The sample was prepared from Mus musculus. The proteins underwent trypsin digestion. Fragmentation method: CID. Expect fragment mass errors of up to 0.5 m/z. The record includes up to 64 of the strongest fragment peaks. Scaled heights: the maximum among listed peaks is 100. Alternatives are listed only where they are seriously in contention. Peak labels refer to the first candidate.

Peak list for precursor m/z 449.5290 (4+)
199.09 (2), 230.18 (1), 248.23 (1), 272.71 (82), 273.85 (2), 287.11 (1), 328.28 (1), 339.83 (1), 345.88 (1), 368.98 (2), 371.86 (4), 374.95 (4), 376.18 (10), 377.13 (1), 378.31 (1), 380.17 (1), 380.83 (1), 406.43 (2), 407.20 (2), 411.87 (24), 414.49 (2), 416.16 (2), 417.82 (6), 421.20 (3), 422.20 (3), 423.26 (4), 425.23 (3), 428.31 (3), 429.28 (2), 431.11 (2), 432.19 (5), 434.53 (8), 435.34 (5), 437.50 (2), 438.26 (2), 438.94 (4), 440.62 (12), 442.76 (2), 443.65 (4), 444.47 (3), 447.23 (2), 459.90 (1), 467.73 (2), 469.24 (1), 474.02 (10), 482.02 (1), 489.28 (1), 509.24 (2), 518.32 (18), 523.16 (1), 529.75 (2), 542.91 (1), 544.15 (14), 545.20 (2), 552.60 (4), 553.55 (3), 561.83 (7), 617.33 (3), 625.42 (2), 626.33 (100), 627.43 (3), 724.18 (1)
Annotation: 376.18 = y1, 544.15 = y3, 272.71 = y3^2, 474.02 = y7^2, 518.32 = b5^2, 561.83 = b6^2, 626.33 = b7^2, 377.13 = y1+i, 545.20 = y3+i
Candidate sequences:
1. [TMT6plex]-K[TMT6plex]YVSVSEPAK[TMT6plex] - 0.99
Modified residues: a TMT 6/10/11-plex tag on the N-terminus, a TMT 6/10/11-plex tag on K1 and a TMT 6/10/11-plex tag on K10 | Chemical formula: C74[13C]12H142N15[15N]3O22 | Precursor error: +0.5 ppm | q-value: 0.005 | Protein match: Phospholipase A-2-activating protein (Plaa, P27612) | Residues: 773-782